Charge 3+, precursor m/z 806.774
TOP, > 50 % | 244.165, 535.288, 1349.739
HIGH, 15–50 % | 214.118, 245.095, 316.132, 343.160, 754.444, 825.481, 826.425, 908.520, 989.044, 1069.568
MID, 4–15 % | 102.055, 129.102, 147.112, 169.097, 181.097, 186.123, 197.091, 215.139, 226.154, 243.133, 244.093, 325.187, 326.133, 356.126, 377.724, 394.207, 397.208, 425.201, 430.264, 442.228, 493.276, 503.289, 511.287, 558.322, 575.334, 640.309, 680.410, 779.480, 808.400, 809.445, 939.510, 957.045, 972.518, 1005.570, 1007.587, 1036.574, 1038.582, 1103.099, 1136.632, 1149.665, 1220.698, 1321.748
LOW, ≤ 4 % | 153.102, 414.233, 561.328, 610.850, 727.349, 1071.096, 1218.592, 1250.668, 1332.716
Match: VNEVVERPLLAEPM[Oxidation]APVQSVPK
Certainty: 99%
Theoretical neutral mass: 2417.2988 Da | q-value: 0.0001
Explained peaks: 102.055 -> immonium E | 129.102 -> y1-H2O | 147.112 -> y1 | 169.097 -> int(AP) | 186.123 -> a2 | 197.091 -> b2-NH3 | 214.118 -> b2 | 226.154 -> y2-H2O | 244.093 -> int(NE) | 244.165 -> y2 | 245.095 -> int(PM[Oxidation]) | 316.132 -> int(PM[Oxidation]A) | 325.187 -> int(PVQ) | 326.133 -> b3-NH3 | 343.160 -> b3 | 377.724 -> y7++ | 414.233 -> a4 | 425.201 -> b4-NH3 | 430.264 -> y4 | 442.228 -> b4 | 503.289 -> y10-CH4SO++ | 511.287 -> int(PVQSV) | 535.288 -> y10++ | 558.322 -> y5 | 575.334 -> b10++ | 610.850 -> b11++ | 640.309 -> int(PM[Oxidation]APVQ) | 754.444 -> y7 | 825.481 -> y8 | 908.520 -> y9-CH4SO | 939.510 -> y17++ | 957.045 -> y18-CH4SO++ | 972.518 -> y9 | 989.044 -> y18++ | 1005.570 -> y10-CH4SO | 1036.574 -> b9 | 1038.582 -> y19++ | 1069.568 -> y10 | 1071.096 -> y20-CH4SO++ | 1103.099 -> y20++ | 1149.665 -> b10 | 1220.698 -> b11 | 1321.748 -> a12 | 1332.716 -> b12-NH3 | 1349.739 -> b12

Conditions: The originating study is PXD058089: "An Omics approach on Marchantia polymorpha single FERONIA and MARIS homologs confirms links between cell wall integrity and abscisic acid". The specimen is from Marchantia polymorpha. The sample: run type: fraction series; material: thallus with rhizoids; pooled conditions: Tak-1, Tak-2, Mpfer-1, Mpmri-1; extract: strong cation exchange fractionation; fraction: SCX fraction 7. Enzyme used for proteolysis: trypsin. Instrument: Q Exactive Plus (fragmentation by HCD).